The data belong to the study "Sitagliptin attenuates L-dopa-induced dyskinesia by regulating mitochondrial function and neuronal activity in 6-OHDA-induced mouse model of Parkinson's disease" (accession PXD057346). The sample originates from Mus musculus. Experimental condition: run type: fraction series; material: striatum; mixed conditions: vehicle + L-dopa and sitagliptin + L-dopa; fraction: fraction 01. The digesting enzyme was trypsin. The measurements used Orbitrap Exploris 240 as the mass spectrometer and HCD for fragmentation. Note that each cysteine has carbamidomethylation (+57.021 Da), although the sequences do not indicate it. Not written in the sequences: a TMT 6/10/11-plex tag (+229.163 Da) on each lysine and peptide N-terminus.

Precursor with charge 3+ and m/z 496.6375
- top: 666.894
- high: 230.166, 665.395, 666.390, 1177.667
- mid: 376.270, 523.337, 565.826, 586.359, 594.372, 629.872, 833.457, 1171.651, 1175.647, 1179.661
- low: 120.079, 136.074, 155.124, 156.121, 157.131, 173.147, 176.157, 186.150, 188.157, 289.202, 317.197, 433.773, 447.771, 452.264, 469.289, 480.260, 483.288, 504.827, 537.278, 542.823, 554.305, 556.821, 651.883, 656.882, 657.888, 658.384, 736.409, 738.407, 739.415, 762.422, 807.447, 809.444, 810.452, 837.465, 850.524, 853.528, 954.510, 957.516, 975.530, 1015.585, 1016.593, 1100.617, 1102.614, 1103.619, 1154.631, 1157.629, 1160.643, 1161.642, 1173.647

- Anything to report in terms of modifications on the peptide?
  Negative.

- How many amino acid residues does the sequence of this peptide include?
  7 residues long.

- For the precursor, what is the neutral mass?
  1486.891 Da, found by subtracting 1.00728 from the m/z and multiplying the difference by 3.

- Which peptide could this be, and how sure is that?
  SYGKAFK 0.99

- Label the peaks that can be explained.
  120.079 = immonium F | 136.074 = immonium Y | 230.166 = intact tag | 289.202 = a(1) | 317.197 = b(1) | 376.270 = y(1) | 447.771 = b(4)^2+ | 452.264 = a(2) | 480.260 = b(2) | 483.288 = b(5)^2+ | 504.827 = y(5)^2+ | 523.337 = y(2) | 537.278 = b(3) | 556.821 = b(6)^2+ | 586.359 = y(6)^2+ | 594.372 = y(3)

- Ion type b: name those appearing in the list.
  b1, b2, b3, b4, b5 and b6.